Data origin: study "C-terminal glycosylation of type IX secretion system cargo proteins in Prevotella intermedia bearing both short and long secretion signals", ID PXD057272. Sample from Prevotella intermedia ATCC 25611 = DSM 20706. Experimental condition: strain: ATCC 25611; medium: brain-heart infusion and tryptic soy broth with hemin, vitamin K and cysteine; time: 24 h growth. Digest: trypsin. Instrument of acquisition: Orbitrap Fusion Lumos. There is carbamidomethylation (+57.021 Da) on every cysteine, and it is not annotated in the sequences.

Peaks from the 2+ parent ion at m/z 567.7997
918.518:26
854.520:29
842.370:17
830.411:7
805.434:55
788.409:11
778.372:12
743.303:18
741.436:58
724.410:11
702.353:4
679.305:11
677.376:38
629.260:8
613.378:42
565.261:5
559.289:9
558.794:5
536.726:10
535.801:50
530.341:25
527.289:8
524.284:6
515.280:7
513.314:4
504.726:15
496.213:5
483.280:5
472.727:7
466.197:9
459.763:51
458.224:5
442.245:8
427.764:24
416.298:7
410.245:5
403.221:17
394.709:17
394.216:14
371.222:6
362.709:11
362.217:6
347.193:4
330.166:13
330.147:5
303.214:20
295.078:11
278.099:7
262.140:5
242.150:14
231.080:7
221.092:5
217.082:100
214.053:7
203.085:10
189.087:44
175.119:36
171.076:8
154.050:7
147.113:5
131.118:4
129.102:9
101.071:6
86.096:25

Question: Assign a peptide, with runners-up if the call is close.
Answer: SEIQM[+15.9949]NIKR - 99%

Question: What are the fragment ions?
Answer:
175.119: y1 +R
303.214: y2 +K
416.298: y3 +I
530.341: y4 +N
677.376: y5 +M[+15.9949]
805.434: y6 +Q
403.221: y6^2
918.518: y7 +I
459.763: y7^2
524.284: y8^2 +E
217.082: b2 +SE
330.166: b3 +I
458.224: b4 +Q
513.314: y4-NH3
613.378: y5-CH4SO
741.436: y6-CH4SO
788.409: y6-NH3
371.222: y6-CH4SO^2
394.709: y6-NH3^2
854.520: y7-CH4SO
427.764: y7-CH4SO^2
515.280: y8-H2O^2
189.087: a2
535.801: precursor-CH4SO^2
558.794: precursor-H2O^2
559.289: precursor-NH3^2
242.150: internal IQ
86.096: immonium L/I
101.071: immonium Q

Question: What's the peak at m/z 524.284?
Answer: You are looking at y8^2 at m/z 524.284, which corresponds to the last 8 residues (EIQMNIKR), charge 2+.

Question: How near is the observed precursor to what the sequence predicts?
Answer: Calculated m/z: 567.8004; error: -1.3 ppm.